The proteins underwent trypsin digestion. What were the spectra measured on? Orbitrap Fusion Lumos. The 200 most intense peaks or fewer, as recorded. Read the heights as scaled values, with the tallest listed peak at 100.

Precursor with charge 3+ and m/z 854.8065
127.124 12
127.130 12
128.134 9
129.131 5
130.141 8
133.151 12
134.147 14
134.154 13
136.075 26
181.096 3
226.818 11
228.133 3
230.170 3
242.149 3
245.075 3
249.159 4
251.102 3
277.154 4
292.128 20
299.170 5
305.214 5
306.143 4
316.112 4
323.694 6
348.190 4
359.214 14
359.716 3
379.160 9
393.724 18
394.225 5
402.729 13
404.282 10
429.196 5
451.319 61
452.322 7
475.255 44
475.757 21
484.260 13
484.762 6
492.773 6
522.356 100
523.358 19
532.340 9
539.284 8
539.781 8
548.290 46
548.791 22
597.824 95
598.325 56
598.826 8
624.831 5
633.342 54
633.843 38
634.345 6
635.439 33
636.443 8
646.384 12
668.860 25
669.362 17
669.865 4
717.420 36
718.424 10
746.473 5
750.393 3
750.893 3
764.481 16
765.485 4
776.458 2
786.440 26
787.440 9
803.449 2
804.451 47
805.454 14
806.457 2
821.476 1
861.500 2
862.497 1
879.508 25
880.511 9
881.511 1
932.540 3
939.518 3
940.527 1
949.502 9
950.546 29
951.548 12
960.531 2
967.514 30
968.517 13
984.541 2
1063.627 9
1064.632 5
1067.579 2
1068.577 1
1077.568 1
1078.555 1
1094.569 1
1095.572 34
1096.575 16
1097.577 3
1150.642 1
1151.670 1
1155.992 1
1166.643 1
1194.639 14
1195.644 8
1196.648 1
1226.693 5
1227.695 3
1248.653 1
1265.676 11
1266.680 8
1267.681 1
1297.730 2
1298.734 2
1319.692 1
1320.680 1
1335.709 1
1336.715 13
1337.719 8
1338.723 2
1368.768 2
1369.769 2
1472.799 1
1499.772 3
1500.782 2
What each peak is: 451.319 [y1 +K(tmtpro)], 522.356 [y2 +A], 635.439 [y3 +I], 764.481 [y4 +E], 879.508 [y5 +D], 950.546 [y6 +A], 1063.627 [y7 +L], 1226.693 [y8 +Y], 1297.730 [y9 +A], 1368.768 [y10 +A], 404.282 [b1 +(tmtpro)-V], 532.340 [b2 +Q], 646.384 [b3 +N], 717.420 [b4 +A], 804.451 [b5 +S], 967.514 [b6 +Y], 1095.572 [b7 +Q], 1194.639 [b8 +V], 1265.676 [b9 +A], 1336.715 [b10 +A], 1499.772 [b11 +Y], 746.473 [y4-H2O], 861.500 [y5-H2O], 932.540 [y6-H2O], 786.440 [b5-H2O], 949.502 [b6-H2O], 1077.568 [b7-H2O], 1078.555 [b7-NH3], 1248.653 [b9-NH3], 1319.692 [b10-NH3], 776.458 [a5], 939.518 [a6], 1067.579 [a7], 1166.643 [a8], 228.133 [int(QV)], 242.149 [int(VAA)], 245.075 [int(DE)], 249.159 [int(YL-CO)], 251.102 [int(SY)], 277.154 [int(YL)], 292.128 [int(YQ)], 299.170 [int(QVA)], 306.143 [int(AAY)], 316.112 [int(ADE)], 348.190 [int(AYL)], 379.160 [int(SYQ)], 429.196 [int(LADE)], 136.075 [immonium Y], 305.214 [cleaved tag], 127.124 [reporter ion], 127.130 [reporter ion], 128.134 [reporter ion], 129.131 [reporter ion], 130.141 [reporter ion], 133.151 [reporter ion], 134.147 [reporter ion], 134.154 [reporter ion], 452.322 [y1 isotope], 523.358 [y2 isotope], 636.443 [y3 isotope], 718.424 [b4 isotope], 765.485 [y4 isotope], 787.440 [b5-H2O isotope], 805.454 [b5 isotope], 806.457 [b5 2nd isotope], 862.497 [y5-H2O isotope], 880.511 [y5 isotope], 881.511 [y5 2nd isotope], 940.527 [a6 isotope], 951.548 [y6 isotope], 968.517 [b6 isotope], 1064.632 [y7 isotope], 1068.577 [a7 isotope], 1096.575 [b7 isotope], 1097.577 [b7 2nd isotope], 1195.644 [b8 isotope], 1196.648 [b8 2nd isotope], 1227.695 [y8 isotope], 1266.680 [b9 isotope], 1267.681 [b9 2nd isotope], 1298.734 [y9 isotope], 1337.719 [b10 isotope], 1338.723 [b10 2nd isotope], 1369.769 [y10 isotope], 1500.782 [b11 isotope]
Potential peptides:
1) (tmtpro)-VQNASYQVAAYLADEIAK(tmtpro) [99%]
Chemical formula: C103[13C]14H186N24[15N]4O35; Mass error: -0.4 ppm; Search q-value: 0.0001; Measured neutral mass: 2561.398 Da; Order not shown by the fragments: none